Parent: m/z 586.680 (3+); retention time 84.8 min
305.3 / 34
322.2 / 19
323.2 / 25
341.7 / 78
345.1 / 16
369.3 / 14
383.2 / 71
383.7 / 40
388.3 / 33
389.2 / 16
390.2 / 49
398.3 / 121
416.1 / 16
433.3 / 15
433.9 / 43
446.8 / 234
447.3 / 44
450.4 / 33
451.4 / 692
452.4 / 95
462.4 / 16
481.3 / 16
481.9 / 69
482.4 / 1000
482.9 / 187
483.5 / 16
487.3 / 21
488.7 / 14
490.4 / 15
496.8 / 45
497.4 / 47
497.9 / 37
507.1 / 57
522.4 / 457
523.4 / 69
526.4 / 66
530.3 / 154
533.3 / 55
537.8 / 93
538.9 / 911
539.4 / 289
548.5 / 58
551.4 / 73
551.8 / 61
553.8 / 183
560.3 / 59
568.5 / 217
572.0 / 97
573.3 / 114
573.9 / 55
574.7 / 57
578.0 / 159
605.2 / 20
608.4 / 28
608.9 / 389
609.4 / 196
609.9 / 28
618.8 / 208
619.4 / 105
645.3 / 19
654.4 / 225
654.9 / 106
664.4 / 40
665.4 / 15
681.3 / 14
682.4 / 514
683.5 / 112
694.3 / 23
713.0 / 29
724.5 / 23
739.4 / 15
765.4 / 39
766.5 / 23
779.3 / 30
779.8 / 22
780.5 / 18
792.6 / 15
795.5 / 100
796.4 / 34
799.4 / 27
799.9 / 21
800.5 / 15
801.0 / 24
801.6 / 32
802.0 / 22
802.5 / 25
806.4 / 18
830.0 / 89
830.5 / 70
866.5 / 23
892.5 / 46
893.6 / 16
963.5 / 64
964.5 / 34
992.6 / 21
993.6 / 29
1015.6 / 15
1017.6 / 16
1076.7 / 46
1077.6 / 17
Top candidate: (+304.21)-FNAAALALC(+57.02)AK(+304.21) - 99%
Formula: C67[13C]14H134N16[15N]4O20S
Theoretical neutral mass: 1757.0155 Da
Backbone bonds with an ion: 5 of 10
Source protein: Putative integral membrane protein (KY5_2710, A0A291Q851)
Location: 641-651
Observed mass: 1757.018 Da
Peak assignments:
| m/z | ion |
|---|---|
| 398.3 | y4^2+ |
| 433.9 | y5^2+ |
| 446.8 | b6^2+ |
| 451.4 | y1 |
| 482.4 | b7^2+ |
| 522.4 | y2 |
| 523.4 | y2 13C |
| 538.9 | b8^2+ |
| 609.4 | a3 |
| 618.8 | b9^2+ |
| 654.4 | b10^2+ or y10^2+ |
| 664.4 | y3-H2O |
| 665.4 | y3-H2O 13C |
| 682.4 | y3 |
| 683.5 | y3 13C |
| 795.5 | y4 |
| 796.4 | y4 13C |
| 866.5 | y5 |
| 892.5 | b6 |
| 893.6 | b6 13C |
| 963.5 | b7 |
| 964.5 | b7 13C |
| 1076.7 | b8 |
| 1077.6 | b8 13C |

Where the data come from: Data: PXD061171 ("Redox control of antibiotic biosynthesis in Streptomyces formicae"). Sample origin: Streptomyces formicae. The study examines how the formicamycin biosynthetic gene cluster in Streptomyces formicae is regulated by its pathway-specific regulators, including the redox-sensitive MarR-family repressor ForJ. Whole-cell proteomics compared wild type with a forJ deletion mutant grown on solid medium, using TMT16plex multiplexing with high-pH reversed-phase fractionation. Sample conditions: material: whole-cell biomass; medium: SFM agar; time: 5 days growth. The proteins were cleaved with trypsin. MS/MS on Orbitrap Eclipse, fragmentation by CID. Fragment masses are of low resolution, good to about 0.5 m/z.